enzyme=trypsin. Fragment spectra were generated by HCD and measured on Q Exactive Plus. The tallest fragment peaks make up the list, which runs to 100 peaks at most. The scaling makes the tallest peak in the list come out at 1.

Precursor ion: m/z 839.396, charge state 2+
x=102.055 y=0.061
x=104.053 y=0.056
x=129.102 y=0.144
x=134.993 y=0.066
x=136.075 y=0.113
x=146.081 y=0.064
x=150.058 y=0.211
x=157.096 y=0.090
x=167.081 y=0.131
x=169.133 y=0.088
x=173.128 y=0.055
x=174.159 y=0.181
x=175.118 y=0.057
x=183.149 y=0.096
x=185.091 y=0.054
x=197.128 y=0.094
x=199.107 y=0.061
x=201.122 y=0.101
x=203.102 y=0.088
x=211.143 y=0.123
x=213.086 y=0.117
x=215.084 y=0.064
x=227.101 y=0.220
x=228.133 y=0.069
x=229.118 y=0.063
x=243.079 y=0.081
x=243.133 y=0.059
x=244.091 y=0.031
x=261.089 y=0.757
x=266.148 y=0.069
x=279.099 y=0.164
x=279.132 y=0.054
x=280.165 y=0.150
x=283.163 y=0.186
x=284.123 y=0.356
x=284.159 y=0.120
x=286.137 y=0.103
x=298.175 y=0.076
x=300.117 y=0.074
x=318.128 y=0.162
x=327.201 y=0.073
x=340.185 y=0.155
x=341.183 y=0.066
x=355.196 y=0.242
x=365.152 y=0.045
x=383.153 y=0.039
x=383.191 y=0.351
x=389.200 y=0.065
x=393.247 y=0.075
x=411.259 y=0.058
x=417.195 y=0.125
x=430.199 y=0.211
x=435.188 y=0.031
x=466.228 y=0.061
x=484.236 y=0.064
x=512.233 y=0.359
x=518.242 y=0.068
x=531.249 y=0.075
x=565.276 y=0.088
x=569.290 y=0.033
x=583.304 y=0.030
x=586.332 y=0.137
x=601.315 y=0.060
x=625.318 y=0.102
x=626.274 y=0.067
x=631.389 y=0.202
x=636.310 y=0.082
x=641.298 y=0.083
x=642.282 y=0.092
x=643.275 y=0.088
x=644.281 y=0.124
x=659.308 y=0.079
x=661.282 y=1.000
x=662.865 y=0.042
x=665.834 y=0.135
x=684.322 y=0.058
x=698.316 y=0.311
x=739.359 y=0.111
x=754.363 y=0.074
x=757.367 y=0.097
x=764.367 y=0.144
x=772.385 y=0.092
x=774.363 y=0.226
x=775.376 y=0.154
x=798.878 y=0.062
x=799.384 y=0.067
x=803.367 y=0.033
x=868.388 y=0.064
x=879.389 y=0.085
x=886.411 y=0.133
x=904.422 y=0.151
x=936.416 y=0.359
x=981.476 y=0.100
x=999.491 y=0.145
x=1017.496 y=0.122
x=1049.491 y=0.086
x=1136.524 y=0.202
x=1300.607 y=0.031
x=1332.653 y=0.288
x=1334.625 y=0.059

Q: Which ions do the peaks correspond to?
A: 150.058 -> y(1) +M | 279.099 -> y(2) +E | 435.188 -> y(4) +GV | 661.282 -> y(6) +PE | 774.363 -> y(7) +L | 203.102 -> b(2) +TT | 318.128 -> b(3) +D | 417.195 -> b(4) +V | 518.242 -> b(5) +T | 775.376 -> b(8) +GSI | 904.422 -> b(9) +E | 1017.496 -> b(10) +L | 1300.607 -> b(13) +PEG | 261.089 -> y(2)-H2O | 643.275 -> y(6)-H2O | 185.091 -> b(2)-H2O | 300.117 -> b(3)-H2O | 644.281 -> b(7)-H2O | 757.367 -> b(8)-H2O | 886.411 -> b(9)-H2O | 999.491 -> b(10)-H2O | 389.200 -> a(4) | 284.123 -> int PEG | 286.137 -> int EGV | 340.185 -> int ELP | 383.191 -> int PEGV | 512.233 -> int PEGVE | 102.055 -> immonium E | 104.053 -> immonium M

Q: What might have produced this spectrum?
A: TTDVTGSIELPEGVEM
Probability correct: 0.99